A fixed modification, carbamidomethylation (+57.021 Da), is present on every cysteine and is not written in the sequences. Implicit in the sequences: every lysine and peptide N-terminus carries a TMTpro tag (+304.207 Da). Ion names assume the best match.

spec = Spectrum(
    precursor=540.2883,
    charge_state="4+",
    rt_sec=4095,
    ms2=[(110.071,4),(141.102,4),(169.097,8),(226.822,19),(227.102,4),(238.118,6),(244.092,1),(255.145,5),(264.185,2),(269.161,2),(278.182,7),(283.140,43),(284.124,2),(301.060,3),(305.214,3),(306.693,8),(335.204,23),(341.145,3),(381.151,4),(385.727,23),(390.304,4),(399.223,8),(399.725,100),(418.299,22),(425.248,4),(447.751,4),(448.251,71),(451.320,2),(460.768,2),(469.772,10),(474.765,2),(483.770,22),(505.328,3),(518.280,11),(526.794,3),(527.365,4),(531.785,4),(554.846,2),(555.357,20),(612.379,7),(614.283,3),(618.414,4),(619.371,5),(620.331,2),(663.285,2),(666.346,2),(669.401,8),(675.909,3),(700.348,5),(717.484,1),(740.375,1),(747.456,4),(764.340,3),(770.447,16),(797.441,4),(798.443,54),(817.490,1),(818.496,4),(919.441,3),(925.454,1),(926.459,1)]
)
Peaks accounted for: 764.34 -> y6, 614.28 -> y11²⁺, 505.33 -> b2 +TV, 618.41 -> b3 +L, 747.46 -> b4 +E, 818.50 -> b5 +A, 700.35 -> y6-CH4SO, 110.07 -> imm(H), 305.21 -> tag ion
Top candidate: TVLEALPAASHPM(+15.99)DVMR
Certainty: 45%
Other contenders: TVLEALPAASHPMDVM(+15.99)R (45%)
Observed mass: 2157.124 Da

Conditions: Digestion was done with trypsin. MS instrument: Orbitrap Fusion Lumos.